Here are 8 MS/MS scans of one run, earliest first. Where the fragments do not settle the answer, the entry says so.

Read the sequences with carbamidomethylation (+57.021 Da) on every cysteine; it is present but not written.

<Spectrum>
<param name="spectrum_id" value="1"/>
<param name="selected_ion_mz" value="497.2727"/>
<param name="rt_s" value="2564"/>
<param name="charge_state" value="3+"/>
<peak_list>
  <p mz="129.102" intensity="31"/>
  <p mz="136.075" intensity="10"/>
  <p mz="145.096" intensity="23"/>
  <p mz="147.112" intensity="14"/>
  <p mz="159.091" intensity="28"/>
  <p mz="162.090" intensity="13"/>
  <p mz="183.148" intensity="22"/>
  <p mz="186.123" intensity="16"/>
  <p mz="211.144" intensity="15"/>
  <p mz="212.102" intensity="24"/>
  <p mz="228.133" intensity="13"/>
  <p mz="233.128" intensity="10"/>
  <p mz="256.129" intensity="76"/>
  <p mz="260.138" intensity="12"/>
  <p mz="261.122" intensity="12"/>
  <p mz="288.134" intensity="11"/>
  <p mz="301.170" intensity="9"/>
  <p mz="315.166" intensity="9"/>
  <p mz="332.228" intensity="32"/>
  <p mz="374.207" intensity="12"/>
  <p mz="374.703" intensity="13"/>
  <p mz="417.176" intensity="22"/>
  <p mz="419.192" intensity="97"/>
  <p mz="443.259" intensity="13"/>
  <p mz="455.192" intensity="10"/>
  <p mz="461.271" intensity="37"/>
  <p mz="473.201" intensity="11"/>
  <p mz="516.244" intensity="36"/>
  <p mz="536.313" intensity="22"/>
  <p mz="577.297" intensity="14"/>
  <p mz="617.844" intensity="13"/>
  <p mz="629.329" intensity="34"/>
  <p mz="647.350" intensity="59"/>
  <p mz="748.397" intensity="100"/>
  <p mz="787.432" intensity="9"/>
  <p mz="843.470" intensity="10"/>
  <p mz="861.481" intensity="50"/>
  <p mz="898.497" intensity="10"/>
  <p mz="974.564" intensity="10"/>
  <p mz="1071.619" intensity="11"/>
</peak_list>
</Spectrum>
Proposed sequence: (+26.02)-TQYPILTWEGKK
Estimated confidence: 0.90
Neutral mass: 1488.796 Da
Ion assignments: 129.102 (y1-H2O); 136.075 (imm. Y); 147.112 (y1); 159.091 (imm. W); 183.148 (PI-CO internal); 186.123 (GK internal); 211.144 (PI internal); 228.133 (a2); 233.128 (YP-CO internal); 256.129 (b2); 260.138 (TW-CO internal); 261.122 (YP internal); 288.134 (TW internal); 315.166 (EGK internal); 332.228 (y3); 374.207 (YPI internal); 374.703 (y6++); 417.176 (TWE internal); 419.192 (b3); 443.259 (y4-H2O); 461.271 (y4); 516.244 (b4); 536.313 (y9++); 617.844 (y10++); 629.329 (b5); 647.350 (y5); 748.397 (y6); 861.481 (y7); 974.564 (y8); 1071.619 (y9)

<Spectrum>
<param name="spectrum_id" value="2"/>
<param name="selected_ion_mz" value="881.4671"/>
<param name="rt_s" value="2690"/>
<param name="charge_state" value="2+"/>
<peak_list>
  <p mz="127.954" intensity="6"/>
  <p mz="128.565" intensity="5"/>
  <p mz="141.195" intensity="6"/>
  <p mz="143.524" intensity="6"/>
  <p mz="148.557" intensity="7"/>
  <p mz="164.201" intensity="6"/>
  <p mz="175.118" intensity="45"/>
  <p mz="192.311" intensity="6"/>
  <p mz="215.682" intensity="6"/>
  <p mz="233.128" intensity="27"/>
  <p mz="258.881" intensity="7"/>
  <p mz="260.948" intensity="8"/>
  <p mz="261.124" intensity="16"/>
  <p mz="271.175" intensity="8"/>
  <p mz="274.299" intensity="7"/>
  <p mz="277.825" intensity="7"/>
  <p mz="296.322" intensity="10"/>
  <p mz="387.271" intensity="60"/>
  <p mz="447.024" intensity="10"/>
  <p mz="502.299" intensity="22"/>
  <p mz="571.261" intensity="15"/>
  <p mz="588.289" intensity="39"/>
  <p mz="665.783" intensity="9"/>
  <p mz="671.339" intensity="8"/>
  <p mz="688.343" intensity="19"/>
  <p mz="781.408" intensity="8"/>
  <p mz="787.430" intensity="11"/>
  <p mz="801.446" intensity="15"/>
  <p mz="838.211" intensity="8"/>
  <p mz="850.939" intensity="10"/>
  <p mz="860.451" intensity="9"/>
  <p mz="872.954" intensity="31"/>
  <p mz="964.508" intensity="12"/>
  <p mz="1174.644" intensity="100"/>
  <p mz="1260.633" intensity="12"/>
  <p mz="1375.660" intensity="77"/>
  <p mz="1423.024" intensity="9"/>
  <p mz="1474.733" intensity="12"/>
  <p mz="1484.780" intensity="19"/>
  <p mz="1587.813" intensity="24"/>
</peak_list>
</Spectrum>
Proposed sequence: (+26.02)-YAGNRPLYIGEDVLR
Estimated confidence: 0.85
Next best: none of these (0.15)
Neutral mass: 1760.920 Da
Ion assignments: 175.118 (y1); 233.128 (a2); 261.124 (b2); 271.175 (y2-NH3); 387.271 (y3); 502.299 (y4); 571.261 (b5-NH3); 588.289 (b5); 671.339 (y6-NH3); 801.446 (y7); 872.954 (precursor-NH3++); 964.508 (y8); 1174.644 (y10); 1260.633 (b11); 1375.660 (b12); 1474.733 (b13); 1484.780 (y13-NH3); 1587.813 (b14)

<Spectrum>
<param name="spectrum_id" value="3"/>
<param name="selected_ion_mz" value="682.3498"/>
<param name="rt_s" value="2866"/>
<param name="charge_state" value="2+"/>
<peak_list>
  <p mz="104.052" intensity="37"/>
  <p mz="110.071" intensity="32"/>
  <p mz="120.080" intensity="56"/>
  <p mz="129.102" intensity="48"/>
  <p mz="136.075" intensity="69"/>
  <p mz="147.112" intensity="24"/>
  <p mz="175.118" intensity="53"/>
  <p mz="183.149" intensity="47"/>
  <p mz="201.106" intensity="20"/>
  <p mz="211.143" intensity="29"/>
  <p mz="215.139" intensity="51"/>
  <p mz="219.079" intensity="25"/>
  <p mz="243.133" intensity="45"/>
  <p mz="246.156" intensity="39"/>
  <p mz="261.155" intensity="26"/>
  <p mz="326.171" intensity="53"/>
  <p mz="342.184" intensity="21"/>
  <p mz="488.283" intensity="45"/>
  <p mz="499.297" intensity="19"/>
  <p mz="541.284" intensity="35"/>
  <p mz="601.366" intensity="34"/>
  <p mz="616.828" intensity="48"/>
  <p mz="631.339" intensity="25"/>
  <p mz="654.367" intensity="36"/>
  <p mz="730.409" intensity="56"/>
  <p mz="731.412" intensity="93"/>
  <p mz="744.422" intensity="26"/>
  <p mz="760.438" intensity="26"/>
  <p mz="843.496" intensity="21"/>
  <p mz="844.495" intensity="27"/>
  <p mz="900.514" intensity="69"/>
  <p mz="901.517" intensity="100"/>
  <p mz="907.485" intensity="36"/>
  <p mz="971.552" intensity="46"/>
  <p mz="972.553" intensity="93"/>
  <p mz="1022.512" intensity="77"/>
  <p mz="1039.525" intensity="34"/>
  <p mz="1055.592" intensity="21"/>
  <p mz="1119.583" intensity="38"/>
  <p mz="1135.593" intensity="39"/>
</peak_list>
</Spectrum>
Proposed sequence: MPLDYLE(+14.02)NINK
Estimated confidence: 0.90
Neutral mass: 1362.685 Da
Ion assignments: 104.052 (imm. M); 129.102 (y1-H2O); 136.075 (imm. Y); 147.112 (y1); 201.106 (a2); 261.155 (y2); 326.171 (PLD internal); 342.184 (b3); 488.283 (y4); 616.828 (y10++); 631.339 (y5); 744.422 (y6); 907.485 (y7); 1022.512 (y8); 1135.593 (y9)

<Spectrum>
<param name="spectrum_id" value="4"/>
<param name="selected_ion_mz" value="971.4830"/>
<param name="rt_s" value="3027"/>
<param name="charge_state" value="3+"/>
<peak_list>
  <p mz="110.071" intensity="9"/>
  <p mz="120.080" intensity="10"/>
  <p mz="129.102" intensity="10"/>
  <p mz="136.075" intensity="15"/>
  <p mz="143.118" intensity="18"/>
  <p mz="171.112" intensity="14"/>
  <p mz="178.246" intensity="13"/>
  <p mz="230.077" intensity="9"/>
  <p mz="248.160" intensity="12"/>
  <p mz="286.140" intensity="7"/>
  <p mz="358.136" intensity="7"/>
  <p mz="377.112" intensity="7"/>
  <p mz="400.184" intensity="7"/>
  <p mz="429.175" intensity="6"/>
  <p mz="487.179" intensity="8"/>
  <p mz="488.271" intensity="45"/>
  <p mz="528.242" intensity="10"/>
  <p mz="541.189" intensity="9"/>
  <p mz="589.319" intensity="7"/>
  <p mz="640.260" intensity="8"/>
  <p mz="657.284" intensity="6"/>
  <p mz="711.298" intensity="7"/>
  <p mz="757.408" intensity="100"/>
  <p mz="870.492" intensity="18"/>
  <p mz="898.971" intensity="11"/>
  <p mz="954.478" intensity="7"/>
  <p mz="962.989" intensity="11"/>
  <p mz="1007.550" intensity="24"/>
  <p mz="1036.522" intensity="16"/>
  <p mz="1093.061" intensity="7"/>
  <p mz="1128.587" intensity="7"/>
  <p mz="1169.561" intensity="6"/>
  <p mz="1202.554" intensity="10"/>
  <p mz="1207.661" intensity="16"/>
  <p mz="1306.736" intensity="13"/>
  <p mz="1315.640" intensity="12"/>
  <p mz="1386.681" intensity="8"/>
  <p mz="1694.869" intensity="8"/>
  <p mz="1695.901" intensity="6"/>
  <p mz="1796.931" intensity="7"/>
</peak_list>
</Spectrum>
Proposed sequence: unassigned
Neutral mass: 2911.427 Da

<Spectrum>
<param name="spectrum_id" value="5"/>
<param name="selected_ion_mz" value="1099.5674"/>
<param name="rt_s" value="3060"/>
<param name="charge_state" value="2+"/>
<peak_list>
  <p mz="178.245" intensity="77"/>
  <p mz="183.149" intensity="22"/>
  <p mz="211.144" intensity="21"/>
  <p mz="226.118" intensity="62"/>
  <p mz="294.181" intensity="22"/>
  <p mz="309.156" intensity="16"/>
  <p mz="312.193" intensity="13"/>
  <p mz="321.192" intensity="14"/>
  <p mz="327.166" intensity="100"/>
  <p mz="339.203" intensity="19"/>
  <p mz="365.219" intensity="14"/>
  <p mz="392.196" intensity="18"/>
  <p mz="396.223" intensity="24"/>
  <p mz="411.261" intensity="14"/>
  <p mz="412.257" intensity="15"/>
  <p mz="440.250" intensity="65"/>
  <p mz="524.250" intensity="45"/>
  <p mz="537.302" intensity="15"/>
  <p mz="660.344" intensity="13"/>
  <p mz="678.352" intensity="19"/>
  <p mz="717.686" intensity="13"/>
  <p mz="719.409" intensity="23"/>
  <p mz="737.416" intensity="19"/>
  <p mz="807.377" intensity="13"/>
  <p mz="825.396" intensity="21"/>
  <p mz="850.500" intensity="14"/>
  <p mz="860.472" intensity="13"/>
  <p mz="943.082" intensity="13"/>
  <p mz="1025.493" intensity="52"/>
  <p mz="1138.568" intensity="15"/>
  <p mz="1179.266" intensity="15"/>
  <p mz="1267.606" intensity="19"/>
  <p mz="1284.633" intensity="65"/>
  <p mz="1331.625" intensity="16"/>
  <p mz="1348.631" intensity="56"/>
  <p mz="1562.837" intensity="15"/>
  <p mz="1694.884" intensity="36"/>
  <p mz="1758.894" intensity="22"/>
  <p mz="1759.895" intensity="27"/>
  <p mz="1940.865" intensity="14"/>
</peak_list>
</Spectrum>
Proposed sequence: IPQTPLTVPLTQHTM(+15.99)PFFN
Estimated confidence: 0.80
Next best: IPQTPLTVPLTQH(+15.99)TMPFFN (0.05); none of these (0.15)
Neutral mass: 2197.120 Da
Ion assignments (first sequence): 183.149 (a2); 211.144 (b2); 294.181 (TPL-H2O internal); 309.156 (PQT-H2O internal); 312.193 (TPL internal); 321.192 (b3-H2O); 327.166 (PQT internal); 339.203 (b3); 392.196 (PFF internal); 411.261 (PLTV internal); 412.257 (a4); 440.250 (b4); 524.250 (y4); 537.302 (b5); 678.352 (PLTQHT internal); 850.500 (b8); 1284.633 (y11-CH4SO); 1331.625 (y11-NH3); 1348.631 (y11); 1694.884 (y15-CH4SO); 1758.894 (y15); 1759.895 (y15 iso1)

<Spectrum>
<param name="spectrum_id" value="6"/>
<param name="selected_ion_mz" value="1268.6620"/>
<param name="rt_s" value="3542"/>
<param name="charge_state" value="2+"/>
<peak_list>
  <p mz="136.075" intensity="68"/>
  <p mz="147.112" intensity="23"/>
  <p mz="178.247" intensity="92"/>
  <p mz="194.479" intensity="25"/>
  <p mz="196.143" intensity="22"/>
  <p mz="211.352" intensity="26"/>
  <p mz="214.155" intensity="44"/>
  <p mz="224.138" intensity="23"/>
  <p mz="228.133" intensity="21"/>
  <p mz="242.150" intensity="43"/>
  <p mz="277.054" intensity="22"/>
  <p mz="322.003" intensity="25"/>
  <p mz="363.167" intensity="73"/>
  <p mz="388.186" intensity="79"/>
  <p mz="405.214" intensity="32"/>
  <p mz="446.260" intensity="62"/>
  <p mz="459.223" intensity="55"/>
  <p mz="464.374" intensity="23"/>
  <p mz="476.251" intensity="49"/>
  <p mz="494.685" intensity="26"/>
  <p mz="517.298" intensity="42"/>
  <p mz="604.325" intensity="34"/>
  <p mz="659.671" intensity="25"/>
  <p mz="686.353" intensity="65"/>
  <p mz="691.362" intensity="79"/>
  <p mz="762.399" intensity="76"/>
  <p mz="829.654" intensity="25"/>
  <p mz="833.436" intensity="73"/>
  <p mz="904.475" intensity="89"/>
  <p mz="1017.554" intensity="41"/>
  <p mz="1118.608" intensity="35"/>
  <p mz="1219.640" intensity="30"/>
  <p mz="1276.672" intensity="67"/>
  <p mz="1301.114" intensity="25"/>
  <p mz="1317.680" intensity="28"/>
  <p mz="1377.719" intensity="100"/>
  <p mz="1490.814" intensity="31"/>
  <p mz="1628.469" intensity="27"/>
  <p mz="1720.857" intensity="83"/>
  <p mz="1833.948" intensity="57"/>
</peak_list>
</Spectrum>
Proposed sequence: QIYAQVIN(+0.98)DLTGTTLAAASSAGLEK
Estimated confidence: 0.98
Taxon: Prevotella intermedia; Neutral mass: 2535.309 Da
Ion assignments: 136.075 (imm. Y); 147.112 (y1); 214.155 (a2); 224.138 (b2-H2O); 228.133 (QV internal); 242.150 (b2); 363.167 (YAQ internal); 388.186 (b3-NH3); 405.214 (b3); 446.260 (y4); 459.223 (b4-NH3); 476.251 (b4); 517.298 (y5); 604.325 (y6); 686.353 (b6-NH3); 691.362 (y7); 762.399 (y8); 833.436 (y9); 904.475 (y10); 1017.554 (y11); 1118.608 (y12); 1219.640 (y13); 1276.672 (y14); 1317.680 (b12); 1377.719 (y15); 1490.814 (y16); 1720.857 (y18); 1833.948 (y19)

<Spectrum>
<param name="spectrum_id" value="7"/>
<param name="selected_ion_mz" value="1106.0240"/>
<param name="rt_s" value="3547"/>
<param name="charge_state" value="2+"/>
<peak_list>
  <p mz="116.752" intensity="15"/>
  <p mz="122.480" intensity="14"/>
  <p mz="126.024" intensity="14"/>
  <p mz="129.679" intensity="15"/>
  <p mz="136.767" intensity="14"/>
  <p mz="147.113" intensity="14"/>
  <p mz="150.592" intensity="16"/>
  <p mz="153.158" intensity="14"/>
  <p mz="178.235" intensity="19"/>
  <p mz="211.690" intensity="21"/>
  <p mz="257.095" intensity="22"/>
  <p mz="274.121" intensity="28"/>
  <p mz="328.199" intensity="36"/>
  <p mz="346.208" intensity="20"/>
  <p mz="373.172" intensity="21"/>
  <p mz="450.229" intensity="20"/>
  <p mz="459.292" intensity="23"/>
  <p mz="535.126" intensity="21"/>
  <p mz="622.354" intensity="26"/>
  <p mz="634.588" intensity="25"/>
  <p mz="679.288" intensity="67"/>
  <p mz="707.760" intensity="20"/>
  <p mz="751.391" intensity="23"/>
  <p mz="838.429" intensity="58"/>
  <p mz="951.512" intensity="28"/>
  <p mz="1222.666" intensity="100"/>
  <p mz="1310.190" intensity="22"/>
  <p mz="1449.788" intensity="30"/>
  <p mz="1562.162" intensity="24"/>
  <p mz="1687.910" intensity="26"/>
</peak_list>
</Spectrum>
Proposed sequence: LCEDDENLGTLLSEYLQAK
Estimated confidence: 0.99
Neutral mass: 2210.033 Da
Ion assignments: 147.113 (y1); 274.121 (b2); 328.199 (y3-H2O); 346.208 (y3); 459.292 (y4); 622.354 (y5); 751.391 (y6); 838.429 (y7); 951.512 (y8); 1222.666 (y11); 1449.788 (y13)

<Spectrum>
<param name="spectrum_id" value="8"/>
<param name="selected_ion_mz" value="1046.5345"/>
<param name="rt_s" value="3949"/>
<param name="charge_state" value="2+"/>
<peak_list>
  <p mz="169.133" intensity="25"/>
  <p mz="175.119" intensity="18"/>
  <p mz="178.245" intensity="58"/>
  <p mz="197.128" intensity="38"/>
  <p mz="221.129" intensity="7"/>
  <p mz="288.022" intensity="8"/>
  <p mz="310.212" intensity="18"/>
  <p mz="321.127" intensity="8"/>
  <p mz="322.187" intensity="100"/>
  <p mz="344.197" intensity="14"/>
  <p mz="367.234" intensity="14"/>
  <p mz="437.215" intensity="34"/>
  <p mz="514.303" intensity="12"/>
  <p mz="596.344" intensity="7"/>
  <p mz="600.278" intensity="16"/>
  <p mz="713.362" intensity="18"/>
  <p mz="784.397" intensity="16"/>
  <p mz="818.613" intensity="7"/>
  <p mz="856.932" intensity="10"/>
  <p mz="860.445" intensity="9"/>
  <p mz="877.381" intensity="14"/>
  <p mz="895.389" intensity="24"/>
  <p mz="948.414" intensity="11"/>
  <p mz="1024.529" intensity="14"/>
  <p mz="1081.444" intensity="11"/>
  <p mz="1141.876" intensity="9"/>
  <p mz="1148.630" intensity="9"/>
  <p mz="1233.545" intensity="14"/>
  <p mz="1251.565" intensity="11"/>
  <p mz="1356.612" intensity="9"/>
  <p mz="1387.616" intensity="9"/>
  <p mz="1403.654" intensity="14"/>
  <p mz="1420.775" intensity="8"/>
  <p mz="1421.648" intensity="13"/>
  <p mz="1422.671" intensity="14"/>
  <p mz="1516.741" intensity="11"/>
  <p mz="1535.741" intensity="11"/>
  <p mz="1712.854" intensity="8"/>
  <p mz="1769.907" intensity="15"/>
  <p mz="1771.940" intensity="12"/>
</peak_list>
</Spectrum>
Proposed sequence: FTLPVIGLGIDASALYDFR with an aluminium ion in place of three protons (+23.958 Da); the site is not settled
Estimated confidence: 0.90
Neutral mass: 2091.054 Da
Ion assignments: 169.133 (PV-CO internal); 175.119 (y1); 197.128 (PV internal); 221.129 (a2); 310.212 (LPV internal); 322.187 (y2); 344.197 (b3-H2O); 367.234 (PVIG internal); 437.215 (y3); 600.278 (y4); 713.362 (y5); 784.397 (y6); 856.932 (y16-H2O++); 1081.444 (y9); 1233.545 (y11-H2O); 1251.565 (y11); 1403.654 (y13-H2O); 1421.648 (y13); 1516.741 (y14-H2O); 1712.854 (y16-H2O)

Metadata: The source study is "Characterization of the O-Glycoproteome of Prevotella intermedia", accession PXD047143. The sample comes from Prevotella intermedia ATCC 25611 = DSM 20706. Sample conditions: strain: ATCC 25611. Cleavage enzyme: trypsin. MS/MS acquired on Orbitrap Fusion Lumos.